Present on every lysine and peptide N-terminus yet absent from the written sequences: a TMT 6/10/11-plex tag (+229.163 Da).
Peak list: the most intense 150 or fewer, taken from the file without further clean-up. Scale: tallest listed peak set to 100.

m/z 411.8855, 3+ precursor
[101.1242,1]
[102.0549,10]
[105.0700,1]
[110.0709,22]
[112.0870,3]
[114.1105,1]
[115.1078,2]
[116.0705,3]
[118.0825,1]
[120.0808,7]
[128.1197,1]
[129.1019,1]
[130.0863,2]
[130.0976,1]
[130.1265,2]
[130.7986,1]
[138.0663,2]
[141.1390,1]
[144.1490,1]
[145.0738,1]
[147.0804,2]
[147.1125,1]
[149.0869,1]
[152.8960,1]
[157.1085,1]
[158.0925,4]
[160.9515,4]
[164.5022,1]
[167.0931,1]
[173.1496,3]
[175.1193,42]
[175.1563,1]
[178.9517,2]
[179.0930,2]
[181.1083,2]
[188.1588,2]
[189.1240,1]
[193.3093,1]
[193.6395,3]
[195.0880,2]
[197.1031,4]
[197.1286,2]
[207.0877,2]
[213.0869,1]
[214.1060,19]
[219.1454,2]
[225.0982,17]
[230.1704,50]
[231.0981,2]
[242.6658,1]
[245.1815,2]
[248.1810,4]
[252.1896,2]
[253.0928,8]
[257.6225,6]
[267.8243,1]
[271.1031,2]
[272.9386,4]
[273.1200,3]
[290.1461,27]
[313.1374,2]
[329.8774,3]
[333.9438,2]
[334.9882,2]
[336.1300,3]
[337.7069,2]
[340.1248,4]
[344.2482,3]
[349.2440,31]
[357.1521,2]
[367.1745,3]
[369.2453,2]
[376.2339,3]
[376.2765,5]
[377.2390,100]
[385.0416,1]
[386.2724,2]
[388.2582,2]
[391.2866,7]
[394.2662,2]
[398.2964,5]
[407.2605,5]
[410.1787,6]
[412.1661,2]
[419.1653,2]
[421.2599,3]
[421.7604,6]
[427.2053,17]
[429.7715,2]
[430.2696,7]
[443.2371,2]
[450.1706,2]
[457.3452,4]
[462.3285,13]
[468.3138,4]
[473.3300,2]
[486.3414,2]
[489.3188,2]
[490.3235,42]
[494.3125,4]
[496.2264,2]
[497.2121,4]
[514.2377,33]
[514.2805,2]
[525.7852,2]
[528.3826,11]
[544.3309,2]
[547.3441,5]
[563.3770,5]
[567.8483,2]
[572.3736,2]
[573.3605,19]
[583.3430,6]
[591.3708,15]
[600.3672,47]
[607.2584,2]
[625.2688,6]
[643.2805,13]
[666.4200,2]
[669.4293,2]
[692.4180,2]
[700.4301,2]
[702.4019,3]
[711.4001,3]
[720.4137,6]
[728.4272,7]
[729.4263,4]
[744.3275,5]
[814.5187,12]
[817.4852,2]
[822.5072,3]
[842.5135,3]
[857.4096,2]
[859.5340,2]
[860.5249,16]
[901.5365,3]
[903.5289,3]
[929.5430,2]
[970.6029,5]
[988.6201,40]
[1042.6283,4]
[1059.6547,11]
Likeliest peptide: FLTESHDR
Match probability: 0.99
Modified residues: only the fixed ones
Calculated monoisotopic mass: 1232.6352 Da
Precursor error: -0.5 ppm
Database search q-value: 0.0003
Protein: Serine protease HTRA1 (HTRA1, A0A8C0RQ32)
Organism: Canis lupus
Precursor neutral mass: 1232.635 Da
Residues the ladder does not order: none
Interpreted peaks:
102.0549  imm. E
110.0709  imm. H
112.0870  imm. R-NH3
120.0808  imm. F
157.1085  y1-H2O
158.0925  y1-NH3
175.1193  y1
197.1031  int SH-CO
207.0877  int SH-H2O
213.0869  int TE-H2O
214.1060  y3++
225.0982  int SH
230.1704  cleaved tag
231.0981  int TE
253.0928  int HD
257.6225  y4++
273.1200  y2-NH3
290.1461  y2
313.1374  y5-H2O++
340.1248  int SHD
349.2440  a1
377.2390  b1
410.1787  y3-NH3
427.2053  y3
462.3285  a2
490.3235  b2
496.2264  y4-H2O
497.2121  y4-NH3
514.2377  y4
563.3770  a3
573.3605  b3-H2O
591.3708  b3
625.2688  y5-H2O
643.2805  y5
692.4180  a4
702.4019  b4-H2O
720.4137  b4
744.3275  y6
857.4096  y7

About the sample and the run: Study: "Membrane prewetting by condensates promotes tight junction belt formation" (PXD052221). Source species: Canis lupus familiaris. The sample: strain: MDCK-II. Protease: trypsin. Data were collected on Orbitrap Fusion Lumos.